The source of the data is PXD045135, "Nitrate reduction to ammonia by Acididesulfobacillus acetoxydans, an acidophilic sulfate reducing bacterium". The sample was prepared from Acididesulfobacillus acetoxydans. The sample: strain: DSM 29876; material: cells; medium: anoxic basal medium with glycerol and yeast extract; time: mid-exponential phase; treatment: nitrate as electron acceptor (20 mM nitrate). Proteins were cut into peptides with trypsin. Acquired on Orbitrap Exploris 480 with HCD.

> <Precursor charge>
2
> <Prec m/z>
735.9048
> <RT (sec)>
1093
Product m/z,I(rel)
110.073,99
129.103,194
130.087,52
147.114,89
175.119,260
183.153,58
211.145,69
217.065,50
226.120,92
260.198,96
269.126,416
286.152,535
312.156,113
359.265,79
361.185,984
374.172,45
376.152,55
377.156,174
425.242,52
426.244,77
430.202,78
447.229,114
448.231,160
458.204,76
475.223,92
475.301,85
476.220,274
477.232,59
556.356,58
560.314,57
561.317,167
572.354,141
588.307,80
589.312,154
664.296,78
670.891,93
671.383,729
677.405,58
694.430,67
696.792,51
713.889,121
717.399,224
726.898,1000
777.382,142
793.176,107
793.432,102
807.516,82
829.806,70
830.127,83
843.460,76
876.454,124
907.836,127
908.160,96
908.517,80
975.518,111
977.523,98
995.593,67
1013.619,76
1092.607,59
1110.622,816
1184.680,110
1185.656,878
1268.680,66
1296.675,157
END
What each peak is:
  175.119 y1
  211.145 int(PL)
  269.126 b2-NH3
  286.152 b2
  361.185 y3
  458.204 y4-H2O
  664.296 y6
  671.383 y12(2+)
  677.405 b6-NH3
  694.430 b6
  726.898 precursor-H2O(2+)
  777.382 y7
  807.516 b7
  876.454 y8
  975.518 y9
  995.593 b9
  1092.607 b10-H2O
  1110.622 b10
  1185.656 y11
  1296.675 b12
Rank 1: ERPLVVLTSN[+0.9840]GER [high]
Formula: C62H107N19O22
Monoisotopic mass: 1469.7838 Da
Precursor error: +7.6 ppm
Intensity explained: 60%
Cleavages seen: 9 of 12
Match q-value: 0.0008